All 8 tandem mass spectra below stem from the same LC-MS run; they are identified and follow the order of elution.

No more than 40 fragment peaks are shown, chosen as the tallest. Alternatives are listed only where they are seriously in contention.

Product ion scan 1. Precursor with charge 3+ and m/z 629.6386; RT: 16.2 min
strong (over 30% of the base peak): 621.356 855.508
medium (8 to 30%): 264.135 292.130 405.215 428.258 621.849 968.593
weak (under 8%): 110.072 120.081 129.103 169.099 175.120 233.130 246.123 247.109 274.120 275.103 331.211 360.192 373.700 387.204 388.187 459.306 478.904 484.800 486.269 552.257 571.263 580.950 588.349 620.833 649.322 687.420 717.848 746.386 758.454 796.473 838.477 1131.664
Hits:
1. FSFAHGGKDGHPYPVDR	90%
Precursor neutral mass: 1885.894 Da | Order not fixed by the main ion series: F1-A4, H5-H11, P14-D16
Interpreted peaks: y1 = 175.120, y4 = 486.269, y5 = 649.322, y6 = 746.386, y6(2+) = 373.700, y13(2+) = 717.848, b11(2+) = 571.263, imm. H = 110.072, imm. F = 120.081
Probable co-eluting peptide: QYIPAVEKGVR [z=2] - b2 = 292.130, y3 = 331.211, b3 = 405.215, y4 = 459.306, y5 = 588.349, y6 = 687.420, y7 = 758.454, y8 = 855.508, y9 = 968.593, y10 = 1131.664

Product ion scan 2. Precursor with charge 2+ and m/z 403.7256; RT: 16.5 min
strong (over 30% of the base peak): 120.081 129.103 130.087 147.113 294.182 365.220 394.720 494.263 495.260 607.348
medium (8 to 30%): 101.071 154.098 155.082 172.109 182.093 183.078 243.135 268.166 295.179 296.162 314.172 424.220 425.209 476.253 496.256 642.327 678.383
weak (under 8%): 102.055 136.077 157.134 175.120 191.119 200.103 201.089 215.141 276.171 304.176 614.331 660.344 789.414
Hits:
1. QAIEAFK	99%
Precursor neutral mass: 805.437 Da | Order not fixed by the main ion series: none
Interpreted peaks: y1 = 147.113, y2 = 294.182, y3 = 365.220, y4 = 494.263, y5 = 607.348, y5(2+) = 304.176, y6 = 678.383, b2 = 200.103, b6 = 660.344, y1-18 = 129.103, y1-17 = 130.087, y2-18 = 276.171, y4-18 = 476.253, b2-18 = 182.093, b2-17 = 183.078, b3-18 = 295.179, b3-17 = 296.162, b4-18 = 424.220, b4-17 = 425.209, b5-18 = 495.260, b6-18 = 642.327, a1 = 101.071, a2 = 172.109, precursor-18(2+) = 394.720, int(EA) = 201.089, int(IE-28) = 215.141, int(IE) = 243.135, int(AIE) = 314.172, imm. E = 102.055, imm. F = 120.081

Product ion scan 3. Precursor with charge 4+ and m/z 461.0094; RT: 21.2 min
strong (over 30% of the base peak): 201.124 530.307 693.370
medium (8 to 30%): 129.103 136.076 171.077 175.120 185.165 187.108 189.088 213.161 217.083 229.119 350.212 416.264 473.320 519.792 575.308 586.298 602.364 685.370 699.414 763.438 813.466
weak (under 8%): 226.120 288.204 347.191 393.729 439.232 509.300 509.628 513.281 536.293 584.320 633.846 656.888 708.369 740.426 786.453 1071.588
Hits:
1. TDVGGVKIGLDSPEAVRK	90%
Precursor neutral mass: 1840.008 Da | Order not fixed by the main ion series: T1-D2, G4-V6, K7-I8, G9-D11, A15-K18
Interpreted peaks: y4 = 473.320, y5 = 602.364, y6 = 699.414, y6(2+) = 350.212, y7 = 786.453, y7(2+) = 393.729, y10 = 1071.588, y10(2+) = 536.293, y12(2+) = 656.888, y15(2+) = 763.438, y15(3+) = 509.300, b2 = 217.083, y1-18 = 129.103, y11-17(2+) = 584.320, a2 = 189.088

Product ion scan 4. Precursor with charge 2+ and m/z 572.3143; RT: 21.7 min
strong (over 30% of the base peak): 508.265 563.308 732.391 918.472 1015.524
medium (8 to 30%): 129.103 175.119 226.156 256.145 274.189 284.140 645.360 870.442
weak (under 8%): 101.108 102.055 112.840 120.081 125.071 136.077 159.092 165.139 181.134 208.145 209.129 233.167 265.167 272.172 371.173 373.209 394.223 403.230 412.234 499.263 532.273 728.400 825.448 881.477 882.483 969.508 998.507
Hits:
1. KPWSLEEVR	99%
Precursor neutral mass: 1142.614 Da | Order not fixed by the main ion series: none
Interpreted peaks: y1 = 175.119, y2 = 274.189, y3 = 403.230, y4 = 532.273, y5 = 645.360, y6 = 732.391, y7 = 918.472, y8 = 1015.524, y8(2+) = 508.265, b2 = 226.156, b3 = 412.234, b4 = 499.263, b7 = 870.442, b8 = 969.508, y8-17 = 998.507, b2-18 = 208.145, b2-17 = 209.129, b3-18 = 394.223, a1 = 101.108, precursor-18(2+) = 563.308, int(PW-28) = 256.145, int(PW) = 284.140, int(PWS) = 371.173, imm. E = 102.055, imm. W = 159.092

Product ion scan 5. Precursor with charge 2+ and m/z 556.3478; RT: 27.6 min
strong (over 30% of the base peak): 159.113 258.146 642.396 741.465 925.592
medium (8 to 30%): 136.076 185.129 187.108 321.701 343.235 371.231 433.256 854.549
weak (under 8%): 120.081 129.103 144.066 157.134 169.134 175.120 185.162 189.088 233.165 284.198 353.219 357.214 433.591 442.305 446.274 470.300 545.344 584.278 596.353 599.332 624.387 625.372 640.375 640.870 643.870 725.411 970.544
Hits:
1. SVAIVPVGLTR	99%
Precursor neutral mass: 1110.681 Da | Order not fixed by the main ion series: S1-V2, G8-T10
Interpreted peaks: y1 = 175.120, y4 = 446.274, y5 = 545.344, y6 = 642.396, y6(2+) = 321.701, y7 = 741.465, y8 = 854.549, y9 = 925.592, b2 = 187.108, b3 = 258.146, b4 = 371.231, b5 = 470.300, y6-18 = 624.387, y6-17 = 625.372, b4-18 = 353.219, a2 = 159.113, a4 = 343.235, a5 = 442.305, int(AI-28) = 157.134, int(AI) = 185.129, int(VAI) = 284.198

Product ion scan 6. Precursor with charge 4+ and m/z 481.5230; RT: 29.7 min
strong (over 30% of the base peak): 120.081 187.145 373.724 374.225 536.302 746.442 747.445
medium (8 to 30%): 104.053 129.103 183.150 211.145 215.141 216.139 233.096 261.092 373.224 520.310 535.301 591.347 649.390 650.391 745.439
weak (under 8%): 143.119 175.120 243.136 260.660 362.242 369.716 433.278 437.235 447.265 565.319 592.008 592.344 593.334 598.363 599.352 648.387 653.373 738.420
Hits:
1. MEEIKKAILEFASASKK	90%
Precursor neutral mass: 1922.063 Da | Order not fixed by the main ion series: M1-E2, E3-E10, S15-K17
Interpreted peaks: y3 = 362.242, y4 = 433.278, y5 = 520.310, y5(2+) = 260.660, y6 = 591.347, y7 = 738.420, y7(2+) = 369.716, b2 = 261.092, b10(2+) = 593.334, y1-18 = 129.103, a2 = 233.096, imm. M = 104.053, imm. F = 120.081

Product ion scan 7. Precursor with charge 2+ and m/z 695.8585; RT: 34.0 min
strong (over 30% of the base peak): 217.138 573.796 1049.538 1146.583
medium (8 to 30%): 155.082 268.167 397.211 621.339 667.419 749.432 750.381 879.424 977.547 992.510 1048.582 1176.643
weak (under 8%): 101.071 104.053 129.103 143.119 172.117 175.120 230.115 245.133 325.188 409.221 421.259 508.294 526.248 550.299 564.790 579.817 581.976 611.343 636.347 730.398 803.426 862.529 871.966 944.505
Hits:
1. MIPGLEEAEFVR	99%
Precursor neutral mass: 1389.702 Da | Order not fixed by the main ion series: M1-I2, F10-V11
Interpreted peaks: y1 = 175.120, y3 = 421.259, y4 = 550.299, y5 = 621.339, y6 = 750.381, y7 = 879.424, y8 = 992.510, y9 = 1049.538, y10 = 1146.583, y10(2+) = 573.796, b2 = 245.133, y10-18(2+) = 564.790, a2 = 217.138, int(PG) = 155.082, int(IPG) = 268.167, int(PGLE) = 397.211, imm. M = 104.053

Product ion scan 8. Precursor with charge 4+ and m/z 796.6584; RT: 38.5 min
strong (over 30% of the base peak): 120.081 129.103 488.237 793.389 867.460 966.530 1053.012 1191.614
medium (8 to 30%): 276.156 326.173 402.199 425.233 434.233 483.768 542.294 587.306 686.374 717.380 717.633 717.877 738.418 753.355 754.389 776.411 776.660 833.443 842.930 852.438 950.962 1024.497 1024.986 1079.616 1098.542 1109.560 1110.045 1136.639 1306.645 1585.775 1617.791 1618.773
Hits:
1. KAGPSTPVEVLGFSEVPHAGDQFFVVPDEK	90%
Precursor neutral mass: 3182.604 Da | Order not fixed by the main ion series: K1-T6, P7-V8, S14-E15, P17-F23, P27-D28, E29-K30
Interpreted peaks: y2 = 276.156, y4 = 488.237, y5 = 587.306, y6 = 686.374, y7 = 833.443, y14 = 1585.775, y14(2+) = 793.389, y15(2+) = 842.930, y17(2+) = 950.962, y18(2+) = 1024.497, y19(2+) = 1053.012, b6 = 542.294, b8 = 738.418, b9 = 867.460, b9(2+) = 434.233, b10 = 966.530, b10(2+) = 483.768, b11 = 1079.616, b12 = 1136.639, y1-18 = 129.103, b9-18(2+) = 425.233, int(PVE) = 326.173, imm. F = 120.081

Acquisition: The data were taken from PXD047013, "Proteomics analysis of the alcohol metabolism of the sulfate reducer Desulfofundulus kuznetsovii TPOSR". Sample species: Desulfofundulus sp. TPOSR. Cell pellets sonicated in Tris-HCl, reduced (DTT), denatured (urea), alkylated (acrylamide), protein aggregation capture on magnetic beads, trypsin digestion, C8 cleanup; nanoLC C18 50 min gradient, Orbitrap Exploris 480 MS/MS, label-free quantification. Sample details: strain: TPOSR (DSM 110707); genome: GCF_011393055.1; material: cells; treatment: lactate (20 mM) as electron donor; time: mid-exponential phase. The peptides result from digestion with trypsin. MS2 spectra: HCD, acquired on Orbitrap Exploris 480.